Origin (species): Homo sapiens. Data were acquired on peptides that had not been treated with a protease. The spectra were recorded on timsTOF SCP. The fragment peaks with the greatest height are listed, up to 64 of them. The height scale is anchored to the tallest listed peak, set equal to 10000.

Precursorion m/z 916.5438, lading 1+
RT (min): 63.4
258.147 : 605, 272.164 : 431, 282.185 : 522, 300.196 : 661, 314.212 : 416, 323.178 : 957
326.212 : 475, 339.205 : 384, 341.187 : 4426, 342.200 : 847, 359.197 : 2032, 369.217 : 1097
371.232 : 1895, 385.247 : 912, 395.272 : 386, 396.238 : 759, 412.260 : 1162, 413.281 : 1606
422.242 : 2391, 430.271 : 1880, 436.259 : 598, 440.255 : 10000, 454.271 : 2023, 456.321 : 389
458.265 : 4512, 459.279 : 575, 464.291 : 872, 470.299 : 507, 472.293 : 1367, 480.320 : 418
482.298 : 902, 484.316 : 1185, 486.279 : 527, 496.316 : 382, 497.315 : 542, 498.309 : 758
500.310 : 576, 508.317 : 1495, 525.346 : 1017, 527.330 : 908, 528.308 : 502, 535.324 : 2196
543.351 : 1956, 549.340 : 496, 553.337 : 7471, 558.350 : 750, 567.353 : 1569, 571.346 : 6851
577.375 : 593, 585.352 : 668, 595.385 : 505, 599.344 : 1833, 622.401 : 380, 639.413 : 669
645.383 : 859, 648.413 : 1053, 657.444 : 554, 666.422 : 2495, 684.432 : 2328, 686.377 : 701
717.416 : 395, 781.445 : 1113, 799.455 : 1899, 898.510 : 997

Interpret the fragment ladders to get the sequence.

The precursor ion (m/z 916.5438, charge 1+) has a neutral mass of 915.537 Da.

From the C-terminus, the y series, with water plus one proton (19.018) as its origin:
y ion 459.279: +440.261 = a gap that this step does not resolve
y ion 558.350: +99.071 = V
y ion 645.383: +87.033 = S
Difference between MH+ and the last y ion: 271.16 = a gap that this step does not resolve

The b ladder begins at 1.007 (a proton) and is read from the N-terminus:
b ion 272.164: +271.157 = a gap that this step does not resolve
b ion 359.197: +87.033 = S
b ion 458.265: +99.068 = V
b ion 571.346: +113.081 = L/I
b ion 684.432: +113.086 = L/I
b ion 799.455: +115.023 = D
Step from the final b ion to the whole peptide (MH+ - H2O): 99.08 = V

What the steps support is [gap 271.157]SVLLDV; they leave the rest open. Mass does not tell L from I, so L stands for either.

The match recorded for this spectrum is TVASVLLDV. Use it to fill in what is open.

The gap of 271.157 is TVA, calculated 271.153.
The peptide's calculated mass is 915.528 Da.

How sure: 0.99
Peak assignments: {"258.147": "internal VAS", "272.164": "b(3)", "282.185": "internal SVL-H2O", "300.196": "internal SVL", "341.187": "b(4)-H2O", "342.200": "internal LLD", "359.197": "b(4)", "371.232": "internal ASVL", "413.281": "internal SVLL", "430.271": "a(5)", "440.255": "b(5)-H2O", "458.265": "b(5)", "459.279": "y(4)", "543.351": "a(6)", "553.337": "b(6)-H2O", "558.350": "y(5)", "571.346": "b(6)", "645.383": "y(6)", "666.422": "b(7)-H2O", "684.432": "b(7)", "781.445": "b(8)-H2O", "799.455": "b(8)", "898.510": "p-H2O"}